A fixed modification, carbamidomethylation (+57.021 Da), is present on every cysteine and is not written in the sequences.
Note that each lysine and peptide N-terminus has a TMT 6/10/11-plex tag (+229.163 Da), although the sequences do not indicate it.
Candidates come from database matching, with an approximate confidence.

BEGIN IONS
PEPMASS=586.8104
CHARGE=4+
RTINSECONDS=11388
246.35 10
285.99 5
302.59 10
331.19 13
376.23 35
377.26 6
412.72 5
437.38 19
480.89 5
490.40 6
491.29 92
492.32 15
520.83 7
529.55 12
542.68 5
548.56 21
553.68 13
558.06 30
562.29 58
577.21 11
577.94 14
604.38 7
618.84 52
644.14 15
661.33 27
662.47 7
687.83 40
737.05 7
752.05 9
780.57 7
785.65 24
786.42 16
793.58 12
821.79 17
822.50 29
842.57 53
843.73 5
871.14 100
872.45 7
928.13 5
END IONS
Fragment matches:
376.23,y1 +K
491.29,y2 +D
246.35,y2^2
604.38,y3 +L
302.59,y3^2
661.33,y4 +G
331.19,y4^2
644.14,y9^2
752.05,y11^2 +ES
780.57,y12^2 +G
871.14,b14^2
480.89,b8-H3PO4^2
618.84,b10-H3PO4^2
737.05,b12-H3PO4^2
793.58,b13-H3PO4^2
821.79,b14-H3PO4^2
437.38,y6^2 or b7-H3PO4^2
687.83,y10^2 or b11-H3PO4^2
842.57,b13^2 or b6
562.29,precursor-H3PO4^4
377.26,y1 iso1
492.32,y2 iso1
662.47,y4 iso1
Putative peptide: SLS[Phospho]TSGESLYHVLGLDK (uncertain); else SLSTSGES[Phospho]LYHVLGLDK (outside chance); else SLST[Phospho]SGESLYHVLGLDK (outside chance); else S[Phospho]LSTSGESLYHVLGLDK (outside chance)
Positional isomers that this scan does not fully resolve.
Protein match: DnaJ homolog subfamily C member 5 (Dnajc5, P60904)
Protein positions: 8-24
Neutral mass: 2343.212 Da

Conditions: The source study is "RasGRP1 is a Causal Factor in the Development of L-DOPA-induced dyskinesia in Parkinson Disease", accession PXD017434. The sample was taken from Mus musculus. Sample conditions: material: striatum; treatment: L-DOPA; extract: phosphopeptide enrichment (Fe-NTA). Proteolytic enzyme: trypsin. Tandem mass spectra were obtained on Orbitrap Fusion by means of CID fragmentation. Low-resolution MS/MS; allow 0.5 m/z on fragment masses.